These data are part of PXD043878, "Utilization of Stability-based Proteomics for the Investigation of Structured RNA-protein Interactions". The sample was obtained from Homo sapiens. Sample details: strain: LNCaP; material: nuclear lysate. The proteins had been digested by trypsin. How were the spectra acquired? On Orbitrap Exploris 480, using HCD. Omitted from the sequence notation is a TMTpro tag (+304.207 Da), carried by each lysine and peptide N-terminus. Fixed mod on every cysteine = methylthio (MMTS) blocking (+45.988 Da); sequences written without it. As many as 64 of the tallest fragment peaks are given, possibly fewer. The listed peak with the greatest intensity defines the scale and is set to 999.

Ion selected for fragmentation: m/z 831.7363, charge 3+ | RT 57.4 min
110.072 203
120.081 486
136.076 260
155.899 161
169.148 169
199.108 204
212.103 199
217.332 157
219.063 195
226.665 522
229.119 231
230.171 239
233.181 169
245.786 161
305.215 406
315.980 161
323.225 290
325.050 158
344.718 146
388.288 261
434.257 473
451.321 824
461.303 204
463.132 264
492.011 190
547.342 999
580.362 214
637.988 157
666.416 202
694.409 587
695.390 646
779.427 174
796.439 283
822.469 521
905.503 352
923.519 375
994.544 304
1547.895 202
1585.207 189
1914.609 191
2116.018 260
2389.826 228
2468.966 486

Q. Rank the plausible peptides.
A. ELFQTPCTDNPTTDEK (confidence 0.99)

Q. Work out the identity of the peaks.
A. 120.081 (imm. F) | 199.108 (internal TP) | 212.103 (internal NP) | 305.215 (cleaved tag) | 434.257 (b1+) | 451.321 (y1+) | 463.132 (internal PCTD) | 547.342 (b2+) | 580.362 (y2+) | 666.416 (a3+) | 694.409 (b3+) | 695.390 (y3+) | 796.439 (y4+) | 822.469 (b4+) | 905.503 (b5-H2O+) | 923.519 (b5+) | 994.544 (y6+)

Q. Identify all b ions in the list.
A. b1, b2, b3, b4 and b5.

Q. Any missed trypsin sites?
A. No missed cleavages.

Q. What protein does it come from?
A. Proliferation marker protein Ki-67 (MKI67, P46013), residues 1837 to 1852.